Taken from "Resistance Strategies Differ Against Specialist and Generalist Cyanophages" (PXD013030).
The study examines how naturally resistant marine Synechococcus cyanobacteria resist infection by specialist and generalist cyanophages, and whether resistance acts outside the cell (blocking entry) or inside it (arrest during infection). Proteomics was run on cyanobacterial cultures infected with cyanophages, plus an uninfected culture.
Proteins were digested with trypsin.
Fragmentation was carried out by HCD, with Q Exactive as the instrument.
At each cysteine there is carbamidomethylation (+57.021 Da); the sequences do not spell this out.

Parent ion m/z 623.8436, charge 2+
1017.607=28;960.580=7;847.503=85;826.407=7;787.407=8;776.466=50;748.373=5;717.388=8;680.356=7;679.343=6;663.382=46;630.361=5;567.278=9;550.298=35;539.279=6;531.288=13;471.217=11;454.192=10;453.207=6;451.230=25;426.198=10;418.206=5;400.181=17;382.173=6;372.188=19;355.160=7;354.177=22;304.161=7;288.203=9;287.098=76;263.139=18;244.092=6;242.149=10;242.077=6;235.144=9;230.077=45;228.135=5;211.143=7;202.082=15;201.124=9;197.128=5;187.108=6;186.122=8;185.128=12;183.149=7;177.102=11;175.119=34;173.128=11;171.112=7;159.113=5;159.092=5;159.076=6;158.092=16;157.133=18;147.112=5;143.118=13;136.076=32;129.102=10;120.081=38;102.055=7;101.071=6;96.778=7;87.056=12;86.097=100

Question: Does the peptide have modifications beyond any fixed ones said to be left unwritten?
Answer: No.

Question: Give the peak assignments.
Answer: [(175.119, "y1"), (304.161, "y2"), (451.230, "y3"), (550.298, "y4"), (663.382, "y5"), (776.466, "y6"), (847.503, "y7"), (960.580, "y8"), (287.098, "b3"), (400.181, "b4"), (471.217, "b5"), (158.092, "y1-NH3"), (382.173, "b4-H2O"), (453.207, "b5-H2O"), (454.192, "b5-NH3"), (567.278, "b6-NH3"), (680.356, "b7-NH3"), (372.188, "a4"), (157.133, "int(LA-CO)"), (185.128, "int(LA)"), (202.082, "int(DN-CO)"), (228.135, "int(NL)"), (230.077, "int(DN)"), (86.097, "immonium L/I"), (87.056, "immonium N"), (102.055, "immonium E"), (120.081, "immonium F")]

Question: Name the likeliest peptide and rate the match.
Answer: GDNLALLVFER, probability 99%